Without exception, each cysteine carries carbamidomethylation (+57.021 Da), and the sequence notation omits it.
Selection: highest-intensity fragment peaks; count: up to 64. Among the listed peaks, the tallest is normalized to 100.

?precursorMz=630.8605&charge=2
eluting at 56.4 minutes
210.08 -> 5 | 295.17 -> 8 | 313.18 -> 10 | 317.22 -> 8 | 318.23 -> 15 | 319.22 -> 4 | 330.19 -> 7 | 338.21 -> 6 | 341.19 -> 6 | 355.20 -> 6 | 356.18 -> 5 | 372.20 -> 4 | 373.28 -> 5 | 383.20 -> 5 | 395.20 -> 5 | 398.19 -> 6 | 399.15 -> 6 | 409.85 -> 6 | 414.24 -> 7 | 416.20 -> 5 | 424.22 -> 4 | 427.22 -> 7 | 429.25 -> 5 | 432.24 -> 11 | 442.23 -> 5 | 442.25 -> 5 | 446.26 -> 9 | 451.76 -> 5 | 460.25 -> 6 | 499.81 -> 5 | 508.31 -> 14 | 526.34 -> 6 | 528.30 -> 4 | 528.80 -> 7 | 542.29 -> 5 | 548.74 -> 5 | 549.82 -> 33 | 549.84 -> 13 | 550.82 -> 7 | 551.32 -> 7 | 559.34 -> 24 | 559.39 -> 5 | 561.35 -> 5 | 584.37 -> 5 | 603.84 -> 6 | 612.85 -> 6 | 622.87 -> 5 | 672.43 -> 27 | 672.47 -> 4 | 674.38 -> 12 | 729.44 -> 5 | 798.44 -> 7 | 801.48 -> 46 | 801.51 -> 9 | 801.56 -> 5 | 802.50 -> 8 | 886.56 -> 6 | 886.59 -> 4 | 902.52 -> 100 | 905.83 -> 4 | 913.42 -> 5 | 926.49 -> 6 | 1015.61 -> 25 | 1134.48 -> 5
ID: GSTLTELLEGLK (confident)
Chemical formula: C55H97N13O20 | Precursor mass error: +7.3 ppm | Bond coverage: 7 of 11 | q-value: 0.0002 | Stretches of unproven order: G1-T3, G10-K12
What each peak is:
317.22	y3
446.26	y4
559.34	y5
672.43	y6
801.48	y7
902.52	y8
451.76	y8++
1015.61	y9
508.31	y9++
460.25	b5
549.82	y10-H2O++
341.19	b4-H2O
442.23	b5-H2O
926.49	b9-H2O

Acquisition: The study's record names Homo sapiens and Sus scrofa domesticus. Experimental condition: material: bioengineered gastric mucus (organoid air-liquid interface monolayer); strain: gastric organoid. The proteins underwent trypsin digestion. Note that the instrument was Bruker Daltonics timsTOF series.